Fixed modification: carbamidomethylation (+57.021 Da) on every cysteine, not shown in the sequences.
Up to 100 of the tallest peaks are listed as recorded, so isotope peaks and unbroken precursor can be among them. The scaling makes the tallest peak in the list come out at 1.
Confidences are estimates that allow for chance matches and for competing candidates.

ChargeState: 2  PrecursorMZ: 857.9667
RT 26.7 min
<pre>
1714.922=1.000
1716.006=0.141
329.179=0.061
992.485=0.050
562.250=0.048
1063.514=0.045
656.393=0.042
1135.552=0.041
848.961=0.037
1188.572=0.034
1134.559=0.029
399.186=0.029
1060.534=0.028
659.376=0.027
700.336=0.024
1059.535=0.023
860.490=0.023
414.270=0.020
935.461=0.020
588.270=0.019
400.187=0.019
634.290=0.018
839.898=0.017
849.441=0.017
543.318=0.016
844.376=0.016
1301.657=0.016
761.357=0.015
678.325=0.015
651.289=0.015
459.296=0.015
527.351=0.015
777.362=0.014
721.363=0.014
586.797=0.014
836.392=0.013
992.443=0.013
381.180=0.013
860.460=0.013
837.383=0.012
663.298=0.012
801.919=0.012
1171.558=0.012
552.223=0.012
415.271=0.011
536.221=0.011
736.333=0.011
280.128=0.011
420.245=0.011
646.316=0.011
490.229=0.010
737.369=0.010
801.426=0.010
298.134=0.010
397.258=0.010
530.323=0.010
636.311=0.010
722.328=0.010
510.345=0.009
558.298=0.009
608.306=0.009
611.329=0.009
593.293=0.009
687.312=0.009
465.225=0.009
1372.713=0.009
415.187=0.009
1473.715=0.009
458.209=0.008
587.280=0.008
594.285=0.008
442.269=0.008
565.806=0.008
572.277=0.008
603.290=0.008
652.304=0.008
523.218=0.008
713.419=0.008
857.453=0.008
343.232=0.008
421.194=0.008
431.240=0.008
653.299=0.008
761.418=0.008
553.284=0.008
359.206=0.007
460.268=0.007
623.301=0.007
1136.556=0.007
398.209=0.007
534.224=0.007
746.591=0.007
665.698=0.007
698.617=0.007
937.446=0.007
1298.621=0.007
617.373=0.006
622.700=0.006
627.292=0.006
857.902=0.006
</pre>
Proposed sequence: LKTALEGEDVEAIQAK (90%)
Modified residues: none; Elemental formula: C74H127N19O27; Mass error: +2.3 ppm; Bonds covered: 10 of 15; Precursor neutral mass: 1713.919 Da; Termini: one end was not made by the enzyme
Peaks accounted for:
y3-NH3: 329.179
b3: 343.232
b4: 414.270
b4 isotope: 415.271
y4-NH3: 442.269
y4: 459.296
b5: 527.351
y5: 530.323
b11^2+: 593.293
b6: 656.393
y6: 659.376
y13-NH3^2+: 678.325
b7: 713.419
y14^2+: 737.369
y15^2+: 801.426
parent-H2O^2+: 848.961
parent-NH3^2+: 849.441
y10: 1059.535
y10 isotope: 1060.534
y11-NH3: 1171.558
y11: 1188.572
y12: 1301.657
y13: 1372.713
y14: 1473.715
parent: 1714.922

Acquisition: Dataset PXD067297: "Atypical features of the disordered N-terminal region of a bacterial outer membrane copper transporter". Species: Caulobacter vibrioides NA1000. Conditions of this sample: strain: NA1000; medium: PYE. Proteins were proteolysed with trypsin. Tandem mass spectra were obtained on timsTOF Pro.